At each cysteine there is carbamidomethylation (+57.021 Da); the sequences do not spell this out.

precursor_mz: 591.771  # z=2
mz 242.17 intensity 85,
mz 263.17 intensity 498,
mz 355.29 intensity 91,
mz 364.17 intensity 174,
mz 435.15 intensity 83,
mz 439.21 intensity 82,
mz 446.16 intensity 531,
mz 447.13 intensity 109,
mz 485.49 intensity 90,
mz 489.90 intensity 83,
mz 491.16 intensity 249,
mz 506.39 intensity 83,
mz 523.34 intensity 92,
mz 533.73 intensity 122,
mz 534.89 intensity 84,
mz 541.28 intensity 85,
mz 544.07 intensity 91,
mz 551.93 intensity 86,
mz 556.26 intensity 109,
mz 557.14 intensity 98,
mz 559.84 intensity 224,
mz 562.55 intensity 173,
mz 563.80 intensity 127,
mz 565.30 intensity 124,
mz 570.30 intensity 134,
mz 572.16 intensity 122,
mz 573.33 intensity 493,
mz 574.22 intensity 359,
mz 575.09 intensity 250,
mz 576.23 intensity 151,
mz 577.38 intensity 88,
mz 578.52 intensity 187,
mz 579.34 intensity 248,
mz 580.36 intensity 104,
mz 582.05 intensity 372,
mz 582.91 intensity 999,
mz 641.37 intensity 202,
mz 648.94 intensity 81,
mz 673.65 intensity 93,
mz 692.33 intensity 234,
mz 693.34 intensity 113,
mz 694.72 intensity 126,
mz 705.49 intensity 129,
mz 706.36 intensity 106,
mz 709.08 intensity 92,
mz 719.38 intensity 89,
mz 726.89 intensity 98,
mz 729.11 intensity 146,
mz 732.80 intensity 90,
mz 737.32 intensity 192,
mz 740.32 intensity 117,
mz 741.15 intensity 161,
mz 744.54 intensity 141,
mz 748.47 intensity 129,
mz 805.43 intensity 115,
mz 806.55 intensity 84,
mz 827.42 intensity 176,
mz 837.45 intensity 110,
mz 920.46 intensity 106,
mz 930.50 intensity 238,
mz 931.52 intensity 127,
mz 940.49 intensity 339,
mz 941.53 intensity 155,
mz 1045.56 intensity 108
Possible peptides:
1. M(+15.99)DDLVFPSDK [good, 90%]
Modifications: oxidation on M1
Bond coverage: 4 of 9
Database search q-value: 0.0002
Species: Ceratopteris richardii
Precursor neutral mass: 1181.527 Da
Order taken from the database: M1-D2, V5-F6, P7-K10
Annotation: {"b(2)": 263.17, "y(4)": 446.16, "y(4)+i": 447.13, "b(4)": 491.16, "b(5)-H2O": 572.16, "parent-H2O²⁺": 582.91, "y(6)": 692.33, "y(6)+i": 693.34, "b(6)-H2O": 719.38, "b(6)": 737.32, "y(7)": 805.43, "y(8)": 920.46}

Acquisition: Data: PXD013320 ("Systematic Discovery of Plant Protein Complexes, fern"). Sample from Ceratopteris richardii. Conditions of this sample: run type: fraction series; material: frond extract; extract: native extract, size exclusion chromatography. Enzyme used for proteolysis: trypsin. The mass spectrometer used for acquisition was Orbitrap Fusion. MS2 resolution: low (0.5 m/z tolerance).